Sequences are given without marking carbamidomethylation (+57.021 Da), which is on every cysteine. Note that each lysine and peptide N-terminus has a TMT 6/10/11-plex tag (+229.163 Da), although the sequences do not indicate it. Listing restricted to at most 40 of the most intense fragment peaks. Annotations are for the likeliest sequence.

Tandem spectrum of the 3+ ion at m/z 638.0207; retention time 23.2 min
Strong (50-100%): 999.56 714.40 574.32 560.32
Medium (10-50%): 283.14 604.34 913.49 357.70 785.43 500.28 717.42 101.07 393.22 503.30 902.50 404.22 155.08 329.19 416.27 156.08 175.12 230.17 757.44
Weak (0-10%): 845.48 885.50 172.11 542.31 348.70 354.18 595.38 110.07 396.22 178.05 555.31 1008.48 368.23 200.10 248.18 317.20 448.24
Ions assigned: imm. Q = 101.07; internal-GP = 155.08; internal-AQ-CO = 172.11; y1 = 175.12; internal-AQ = 200.10; whole tag = 230.17; internal-QPG = 283.14; b1 = 317.20; internal-PGAQ = 354.18; internal-PGQI = 396.22; y3 = 404.22; b2 = 416.27; y9^2+ = 500.28; b3 = 503.30; b4-H2O = 542.31; y10-H2O^2+ = 555.31; b4 = 560.32; y5 = 604.34; b6 = 714.40; y6 = 717.42; a7 = 757.44; b7 = 785.43; y7 = 845.48; a8 = 885.50; y8 = 902.50; b8 = 913.49; y9 = 999.56
Candidate peptides:
#1 SVSGPGAQPGQITVTQR 0.99
Modified residues: only the fixed ones
Molecular formula: C78[13C]4H139N24[15N]O27
Calculated mass: 1911.0377 Da
Precursor error: +1.4 ppm
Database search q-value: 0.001
From protein: Chaperone protein ClpB (clpB, A0ABX6NDD3)
Protein's organism: Oceanidesulfovibrio marinus
Termini: one end was not made by the enzyme
Residues whose order the peaks leave open: P5-G6, T13-V14, T15-Q16

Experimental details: Taxon: Oceanidesulfovibrio marinus. Sample conditions: run type: fraction series; strain: CS1; material: cells. Proteins were cut into peptides with trypsin. Mass spectrometer Q Exactive Plus, fragmentation HCD.